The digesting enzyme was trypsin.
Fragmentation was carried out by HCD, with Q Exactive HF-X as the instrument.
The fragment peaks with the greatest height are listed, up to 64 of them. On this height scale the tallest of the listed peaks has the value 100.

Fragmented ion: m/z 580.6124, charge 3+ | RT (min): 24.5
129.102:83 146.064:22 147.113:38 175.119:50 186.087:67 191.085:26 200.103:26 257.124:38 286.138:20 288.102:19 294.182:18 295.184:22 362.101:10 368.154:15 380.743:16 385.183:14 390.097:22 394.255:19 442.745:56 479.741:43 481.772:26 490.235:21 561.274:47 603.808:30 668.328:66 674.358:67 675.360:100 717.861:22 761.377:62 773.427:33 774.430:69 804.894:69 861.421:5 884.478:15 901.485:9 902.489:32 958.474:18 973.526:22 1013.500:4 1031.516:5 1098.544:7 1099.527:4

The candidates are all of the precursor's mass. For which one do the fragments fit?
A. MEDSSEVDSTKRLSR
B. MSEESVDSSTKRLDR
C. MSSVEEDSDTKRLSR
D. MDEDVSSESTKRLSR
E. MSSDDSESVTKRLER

MSSVEEDSDTKRLSR (C).

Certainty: 99%
Fragment ions:
175.119: y1
380.743: y6++
481.772: y8++
603.808: y10++
668.328: y11++
717.861: y12++
761.377: y13++
804.894: y14++
288.102: b3-H2O
191.085: a2
Probably co-isolated: ANAQVLANNSR [z=2] - b2 186.087, b3 257.124, b4 385.183, y4 490.235, y5 561.274, y6 674.358, y7 773.427, y8 901.485